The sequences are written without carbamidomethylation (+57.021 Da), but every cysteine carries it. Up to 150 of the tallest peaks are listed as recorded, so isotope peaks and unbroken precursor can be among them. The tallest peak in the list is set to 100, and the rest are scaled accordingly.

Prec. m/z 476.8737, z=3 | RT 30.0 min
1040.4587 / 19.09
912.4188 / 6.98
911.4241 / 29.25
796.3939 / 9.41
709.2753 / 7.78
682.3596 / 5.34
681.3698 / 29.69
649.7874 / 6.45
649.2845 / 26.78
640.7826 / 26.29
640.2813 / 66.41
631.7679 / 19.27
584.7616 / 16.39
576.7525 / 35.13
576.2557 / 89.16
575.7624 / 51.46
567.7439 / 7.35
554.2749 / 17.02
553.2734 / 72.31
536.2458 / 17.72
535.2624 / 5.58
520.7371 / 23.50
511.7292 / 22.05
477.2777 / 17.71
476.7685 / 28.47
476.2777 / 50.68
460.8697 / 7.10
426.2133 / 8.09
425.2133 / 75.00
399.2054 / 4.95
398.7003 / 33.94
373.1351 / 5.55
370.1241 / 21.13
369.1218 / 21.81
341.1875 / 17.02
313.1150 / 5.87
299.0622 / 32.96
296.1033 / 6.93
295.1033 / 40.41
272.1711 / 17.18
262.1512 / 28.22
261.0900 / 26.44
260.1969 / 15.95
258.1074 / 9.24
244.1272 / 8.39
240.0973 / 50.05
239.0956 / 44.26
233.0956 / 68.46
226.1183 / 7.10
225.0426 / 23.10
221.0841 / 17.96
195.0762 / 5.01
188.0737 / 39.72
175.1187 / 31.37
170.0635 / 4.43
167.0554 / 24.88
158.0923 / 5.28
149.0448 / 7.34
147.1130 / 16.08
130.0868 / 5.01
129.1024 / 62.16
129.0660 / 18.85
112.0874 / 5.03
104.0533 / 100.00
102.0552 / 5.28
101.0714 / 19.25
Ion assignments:
175.1187: y1 +R
262.1512: y2 +S
425.2133: y3 +Y
553.2734: y4 +Q
681.3698: y5 +K
341.1875: y5++
796.3939: y6 +D
398.7003: y6++
911.4241: y7 +D
1040.4587: y8 +E
520.7371: y8++
584.7616: y9++ +Q
649.2845: y10++ +E
261.0900: b2 +ME
158.0923: y1-NH3
535.2624: y4-H2O
536.2458: y4-NH3
511.7292: y8-H2O++
575.7624: y9-H2O++
576.2557: y9-NH3++
640.2813: y10-H2O++
233.0956: a2
240.0973: int(EQ-H2O)
244.1272: int(DK)
258.1074: int(EQ)
373.1351: int(QED)
101.0714: imm Q
102.0552: imm E
104.0533: imm M
112.0874: imm R-NH3
399.2054: y6++ 13C
426.2133: y3 13C
554.2749: y4 13C
576.7525: y9-NH3++ 13C
640.7826: y10-H2O++ 13C
649.7874: y10++ 13C
Best match: MEQEDDKQYSR
Assignment confidence: 99%
PTMs: none
Molecular formula: C57H89N17O24S
Error: +0.4 ppm
Backbone bonds with an ion: 10 of 10
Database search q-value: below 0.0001
Neutral mass: 1427.599 Da
Order not fixed by the main ion series: none

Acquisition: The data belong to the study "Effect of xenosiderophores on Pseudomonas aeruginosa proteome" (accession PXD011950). This one is from Pseudomonas aeruginosa PAO1. The sample: strain: PAO1; material: cell lysate; medium: iron-starvation medium. Enzymatic digestion was performed using trypsin. Run on Q Exactive.